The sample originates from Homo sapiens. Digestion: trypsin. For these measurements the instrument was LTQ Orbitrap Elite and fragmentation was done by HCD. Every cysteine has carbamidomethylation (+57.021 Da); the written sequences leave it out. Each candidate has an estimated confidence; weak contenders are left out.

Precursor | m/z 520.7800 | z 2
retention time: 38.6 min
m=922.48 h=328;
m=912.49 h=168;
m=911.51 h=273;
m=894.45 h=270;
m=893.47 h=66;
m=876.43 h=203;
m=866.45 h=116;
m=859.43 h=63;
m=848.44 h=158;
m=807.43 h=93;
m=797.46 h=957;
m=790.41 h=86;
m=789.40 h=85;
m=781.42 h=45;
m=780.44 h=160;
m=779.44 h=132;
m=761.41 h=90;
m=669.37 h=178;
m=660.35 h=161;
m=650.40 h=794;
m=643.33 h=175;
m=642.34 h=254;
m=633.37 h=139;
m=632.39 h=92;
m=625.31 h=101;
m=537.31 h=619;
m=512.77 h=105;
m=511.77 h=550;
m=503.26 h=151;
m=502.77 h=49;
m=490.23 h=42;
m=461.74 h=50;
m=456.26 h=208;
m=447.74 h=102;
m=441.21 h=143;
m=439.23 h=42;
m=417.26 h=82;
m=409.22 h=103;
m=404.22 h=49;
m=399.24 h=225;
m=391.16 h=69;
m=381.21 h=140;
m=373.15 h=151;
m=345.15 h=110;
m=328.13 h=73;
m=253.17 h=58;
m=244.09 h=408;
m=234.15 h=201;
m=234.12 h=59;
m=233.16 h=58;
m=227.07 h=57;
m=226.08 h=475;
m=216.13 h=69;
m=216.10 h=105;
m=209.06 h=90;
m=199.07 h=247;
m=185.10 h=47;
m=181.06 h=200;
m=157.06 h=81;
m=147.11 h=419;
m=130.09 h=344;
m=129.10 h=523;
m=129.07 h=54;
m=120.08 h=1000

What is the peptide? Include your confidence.
ENFIRFSK (confidence 0.99)

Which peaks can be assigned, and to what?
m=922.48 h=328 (?);
m=912.49 h=168 (?);
m=911.51 h=273 (y7);
m=894.45 h=270 (b7);
m=893.47 h=66 (?);
m=876.43 h=203 (b7-H2O);
m=866.45 h=116 (a7);
m=859.43 h=63 (?);
m=848.44 h=158 (?);
m=807.43 h=93 (?);
m=797.46 h=957 (y6);
m=790.41 h=86 (b6-H2O isotope);
m=789.40 h=85 (b6-H2O);
m=781.42 h=45 (?);
m=780.44 h=160 (y6-NH3);
m=779.44 h=132 (?);
m=761.41 h=90 (?);
m=669.37 h=178 (?);
m=660.35 h=161 (b5);
m=650.40 h=794 (y5);
m=643.33 h=175 (?);
m=642.34 h=254 (b5-H2O);
m=633.37 h=139 (y5-NH3);
m=632.39 h=92 (y5-H2O);
m=625.31 h=101 (?);
m=537.31 h=619 (y4);
m=512.77 h=105 (?);
m=511.77 h=550 (precursor-H2O^2+);
m=503.26 h=151 (?);
m=502.77 h=49 (?);
m=490.23 h=42 (?);
m=461.74 h=50 (?);
m=456.26 h=208 (y7^2+);
m=447.74 h=102 (y7-NH3^2+);
m=441.21 h=143 (?);
m=439.23 h=42 (?);
m=417.26 h=82 (internal FIR);
m=409.22 h=103 (?);
m=404.22 h=49 (?);
m=399.24 h=225 (y6^2+);
m=391.16 h=69 (b3);
m=381.21 h=140 (y3);
m=373.15 h=151 (b3-H2O);
m=345.15 h=110 (?);
m=328.13 h=73 (?);
m=253.17 h=58 (?);
m=244.09 h=408 (b2);
m=234.15 h=201 (y2);
m=234.12 h=59 (?);
m=233.16 h=58 (?);
m=227.07 h=57 (b2-NH3);
m=226.08 h=475 (b2-H2O);
m=216.13 h=69 (y2-H2O);
m=216.10 h=105 (a2);
m=209.06 h=90 (?);
m=199.07 h=247 (?);
m=185.10 h=47 (?);
m=181.06 h=200 (?);
m=157.06 h=81 (?);
m=147.11 h=419 (y1);
m=130.09 h=344 (y1-NH3);
m=129.10 h=523 (y1-H2O);
m=129.07 h=54 (?);
m=120.08 h=1000 (imm(F))

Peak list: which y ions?
y1, y2, y3, y4, y5, y6 and y7.